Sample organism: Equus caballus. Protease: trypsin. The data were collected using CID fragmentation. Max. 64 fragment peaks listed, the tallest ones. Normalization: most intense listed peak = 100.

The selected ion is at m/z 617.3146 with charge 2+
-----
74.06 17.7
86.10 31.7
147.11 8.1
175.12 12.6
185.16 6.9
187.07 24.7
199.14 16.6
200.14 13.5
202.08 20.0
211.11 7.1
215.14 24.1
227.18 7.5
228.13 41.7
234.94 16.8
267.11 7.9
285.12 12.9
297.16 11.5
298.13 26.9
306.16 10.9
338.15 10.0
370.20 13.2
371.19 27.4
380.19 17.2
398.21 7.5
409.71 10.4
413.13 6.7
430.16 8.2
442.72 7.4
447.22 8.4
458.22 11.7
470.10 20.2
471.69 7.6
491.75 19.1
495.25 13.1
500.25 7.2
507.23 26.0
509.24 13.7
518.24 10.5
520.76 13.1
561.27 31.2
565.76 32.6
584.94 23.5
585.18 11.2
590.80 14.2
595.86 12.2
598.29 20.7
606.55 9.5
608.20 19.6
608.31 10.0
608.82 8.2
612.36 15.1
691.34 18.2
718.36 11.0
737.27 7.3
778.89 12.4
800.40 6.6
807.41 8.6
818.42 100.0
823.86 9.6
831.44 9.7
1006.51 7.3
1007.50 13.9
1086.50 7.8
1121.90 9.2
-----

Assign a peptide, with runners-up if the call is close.
LNSTPTINSMR
ID confidence: near certain, 99%

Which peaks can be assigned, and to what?
  175.12 y1+
  306.16 y2+
  507.23 y4+
  818.42 y7+
  409.71 y7++
  1006.51 y9+
  228.13 b2+
  800.40 y7-H2O+
  211.11 b2-NH3+
  297.16 b3-H2O+
  298.13 b3-NH3+
  398.21 b4-H2O+
  495.25 b5-H2O+
  200.14 a2+
  608.31 parent-H2O++
  74.06 imm(T)
  86.10 imm(L/I)

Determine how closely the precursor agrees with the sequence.
Calculated m/z 617.3164 implies an error of -3.0 ppm.

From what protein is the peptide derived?
Cilia and flagella associated protein 276 (CFAP276, F6WJY6), residues 47 to 57.

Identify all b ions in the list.
b2.

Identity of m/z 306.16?
At m/z 306.16 the ion is y2+, which denotes the last 2 residues (MR), charge 1+.